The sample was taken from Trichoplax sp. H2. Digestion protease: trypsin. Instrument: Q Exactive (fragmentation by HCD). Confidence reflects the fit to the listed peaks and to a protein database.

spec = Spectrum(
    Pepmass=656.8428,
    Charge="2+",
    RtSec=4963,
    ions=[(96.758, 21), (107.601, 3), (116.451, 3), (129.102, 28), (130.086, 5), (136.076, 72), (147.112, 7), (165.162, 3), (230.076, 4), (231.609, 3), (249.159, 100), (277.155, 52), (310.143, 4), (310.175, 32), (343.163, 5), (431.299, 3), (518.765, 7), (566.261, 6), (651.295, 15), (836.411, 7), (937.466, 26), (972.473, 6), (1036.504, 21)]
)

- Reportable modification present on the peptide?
  No, nothing to report.

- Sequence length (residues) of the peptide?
  Residue count: 11.

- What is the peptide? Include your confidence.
  YLVTGKPEDYK 99%

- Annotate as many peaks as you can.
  {"249.159": "a2", "136.076": "immonium Y", "277.155": "b2", "310.175": "y2", "129.102": "y1-H2O", "937.466": "y8", "651.295": "y5", "836.411": "y7", "147.112": "y1", "518.765": "y9++", "130.086": "y1-NH3"}